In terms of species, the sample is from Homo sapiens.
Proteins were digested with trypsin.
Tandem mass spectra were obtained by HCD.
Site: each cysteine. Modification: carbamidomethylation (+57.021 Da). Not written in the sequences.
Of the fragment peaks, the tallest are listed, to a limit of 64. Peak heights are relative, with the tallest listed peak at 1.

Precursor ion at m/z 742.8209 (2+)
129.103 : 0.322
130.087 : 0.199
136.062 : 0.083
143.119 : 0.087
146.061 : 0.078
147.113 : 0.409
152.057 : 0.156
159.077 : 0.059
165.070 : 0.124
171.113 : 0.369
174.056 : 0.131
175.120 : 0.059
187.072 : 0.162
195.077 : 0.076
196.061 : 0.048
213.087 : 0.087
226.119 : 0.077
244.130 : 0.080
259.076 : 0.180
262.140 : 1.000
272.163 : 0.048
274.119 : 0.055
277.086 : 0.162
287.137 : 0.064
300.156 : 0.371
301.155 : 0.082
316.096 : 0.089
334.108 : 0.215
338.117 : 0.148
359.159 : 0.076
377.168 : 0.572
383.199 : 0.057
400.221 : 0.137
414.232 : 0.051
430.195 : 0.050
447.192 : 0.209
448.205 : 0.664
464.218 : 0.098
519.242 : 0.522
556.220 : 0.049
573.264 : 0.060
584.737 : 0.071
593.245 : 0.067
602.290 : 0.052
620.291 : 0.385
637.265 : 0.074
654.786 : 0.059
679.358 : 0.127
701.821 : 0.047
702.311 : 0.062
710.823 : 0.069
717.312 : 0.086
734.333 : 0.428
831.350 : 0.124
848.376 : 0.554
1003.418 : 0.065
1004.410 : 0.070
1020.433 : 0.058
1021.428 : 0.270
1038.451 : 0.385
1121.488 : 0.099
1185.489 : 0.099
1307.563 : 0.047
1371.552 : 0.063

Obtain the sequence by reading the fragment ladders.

For the precursor at m/z 742.8209 in charge state 2+, the neutral mass is 1483.627 Da.

Take water plus a proton (19.018) as the start and read the y series from the C-terminus:
y1 147.113: +128.095 = K
y2 262.140: +115.027 = D
y3 377.168: +115.028 = D
y4 448.205: +71.037 = A
y5 519.242: +71.037 = A
y6 620.291: +101.049 = T
y7 734.333: +114.042 = N
y8 848.376: +114.043 = N
y9 1038.451: +190.075 = W(+3.99)
y10 1185.489: +147.038 = M(+15.99)
y(n) 1371.552: +186.063 = a gap that fits W, or A + D, or E + G (order open)
Remaining mass between the last y ion and MH+: 113.08 = L/I

b ladder, starting at 1.007 for a proton, read from the N-terminus:
b2 171.113: +170.106 = a gap that fits A + V, or G + L/I (order open)
b3 300.156: +129.043 = E
b4 447.192: +147.036 = M(+15.99)
b5 637.265: +190.073 = W(+3.99)

Between the cleavages of b 171.113 and y 1371.552, by the precursor mass: 57.02 = G

For the matched peptide, LGEM[+15.9949]W[+3.9949]NNTAADDK, the calculated mass is 1483.625 Da. These steps cannot tell L from I.

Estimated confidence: 90%
Annotated peaks: 262.140 -> y2 | 448.205 -> y4 | 377.168 -> y3 | 848.376 -> y8 | 519.242 -> y5 | 734.333 -> y7 | 147.113 -> y1 | 1038.451 -> y9 | 620.291 -> y6 | 300.156 -> b3 | 171.113 -> b2 | 129.103 -> y1-H2O | 1021.428 -> y9-NH3 | 334.108 -> internal GEM[+15.9949] | 447.192 -> b4 | 130.087 -> y1-NH3 | 259.076 -> internal EM[+15.9949]-H2O | 187.072 -> internal GE | 277.086 -> internal EM[+15.9949] | 338.117 -> internal M[+15.9949]W[+3.9949] | 831.350 -> y8-NH3 | 1185.489 -> y10 | 1121.488 -> y10-CH4SO | 316.096 -> internal GEM[+15.9949]-H2O | 143.119 -> a2 | 717.312 -> y7-NH3 | 244.130 -> y2-H2O | 359.159 -> y3-H2O | 637.265 -> b5 | 584.737 -> y10-NH3²⁺ | 710.823 -> precursor-CH4SO²⁺ | 593.245 -> y10²⁺ | 287.137 -> internal NTA | 1371.552 -> y12 | 573.264 -> b5-CH4SO | 159.077 -> internal GE-CO | 1020.433 -> y9-H2O | 430.195 -> y4-H2O | 272.163 -> a3